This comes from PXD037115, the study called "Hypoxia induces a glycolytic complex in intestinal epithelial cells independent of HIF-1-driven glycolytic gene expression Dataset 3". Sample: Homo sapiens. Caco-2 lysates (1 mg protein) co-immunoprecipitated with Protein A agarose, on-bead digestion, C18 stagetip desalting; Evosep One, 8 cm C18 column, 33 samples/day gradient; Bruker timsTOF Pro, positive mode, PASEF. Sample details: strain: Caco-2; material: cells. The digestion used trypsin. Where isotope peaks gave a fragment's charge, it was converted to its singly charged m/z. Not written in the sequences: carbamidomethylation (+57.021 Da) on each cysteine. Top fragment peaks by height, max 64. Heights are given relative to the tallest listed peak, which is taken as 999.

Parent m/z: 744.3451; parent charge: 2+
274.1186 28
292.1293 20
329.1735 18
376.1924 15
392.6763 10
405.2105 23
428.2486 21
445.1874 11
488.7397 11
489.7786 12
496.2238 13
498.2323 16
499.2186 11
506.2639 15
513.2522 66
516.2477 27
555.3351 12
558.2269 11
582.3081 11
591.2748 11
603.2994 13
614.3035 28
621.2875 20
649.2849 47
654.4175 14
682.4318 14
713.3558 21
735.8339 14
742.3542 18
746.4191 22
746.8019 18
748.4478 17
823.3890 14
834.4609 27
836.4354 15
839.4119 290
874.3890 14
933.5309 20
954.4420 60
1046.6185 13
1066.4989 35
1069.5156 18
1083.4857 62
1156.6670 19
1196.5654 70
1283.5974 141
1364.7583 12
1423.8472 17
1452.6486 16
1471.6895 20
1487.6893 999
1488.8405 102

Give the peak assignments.
376.1924 y3, 513.2522 y4, 614.3035 y5, 742.3542 y6, 839.4119 y7, 954.4420 y8, 1083.4857 y9, 1196.5654 y10, 1283.5974 y11, 292.1293 b3, 405.2105 b4, 649.2849 b6, 874.3890 b8, 496.2238 y4-NH3, 274.1186 b3-H2O, 516.2477 b5-H2O, 591.2748 b11-H2O^2, 621.2875 a6, 735.8339 prec-NH3^2, 1487.6893 prec

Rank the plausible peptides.
GFSLEDPQTHSNR
How sure: secure
Next best: none found